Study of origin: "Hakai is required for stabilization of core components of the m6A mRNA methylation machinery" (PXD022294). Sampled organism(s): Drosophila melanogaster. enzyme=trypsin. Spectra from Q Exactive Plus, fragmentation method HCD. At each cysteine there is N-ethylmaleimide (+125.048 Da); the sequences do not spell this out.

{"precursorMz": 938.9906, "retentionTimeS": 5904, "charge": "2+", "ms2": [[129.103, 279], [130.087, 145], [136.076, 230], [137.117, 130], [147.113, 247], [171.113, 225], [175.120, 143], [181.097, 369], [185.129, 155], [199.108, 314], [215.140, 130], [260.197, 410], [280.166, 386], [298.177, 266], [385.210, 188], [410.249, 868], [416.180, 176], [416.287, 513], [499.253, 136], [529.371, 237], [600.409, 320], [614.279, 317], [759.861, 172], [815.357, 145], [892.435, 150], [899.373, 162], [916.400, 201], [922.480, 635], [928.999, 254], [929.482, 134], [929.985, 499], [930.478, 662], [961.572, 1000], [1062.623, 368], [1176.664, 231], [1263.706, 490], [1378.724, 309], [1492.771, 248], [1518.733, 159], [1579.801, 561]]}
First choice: PTVSNDSNTPTYALGVLK
Estimated confidence: very strong
PTMs: none
Error: +4.7 ppm
Matched intensity: 78%
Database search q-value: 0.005
Protein: Glucose-6-phosphate 1-dehydrogenase (G6pd, P12646)
Residues: 331-348
Organism: Drosophila melanogaster
What each peak is:
129.103,y1-H2O+
130.087,y1-NH3+
136.076,immonium Y
147.113,y1+
171.113,a2+
181.097,b2-H2O+
185.129,internal AL
199.108,b2+
260.197,y2+
280.166,b3-H2O+
298.177,b3+
385.210,b4+
416.180,internal VSND
416.287,y4+
499.253,b5+
529.371,y5+
600.409,y6+
614.279,b6+
815.357,b8+
899.373,b9-NH3+
916.400,b9+
929.985,precursor-H2O++
930.478,precursor-NH3++
961.572,y9+
1062.623,y10+
1176.664,y11+
1263.706,y12+
1378.724,y13+
1492.771,y14+
1579.801,y15+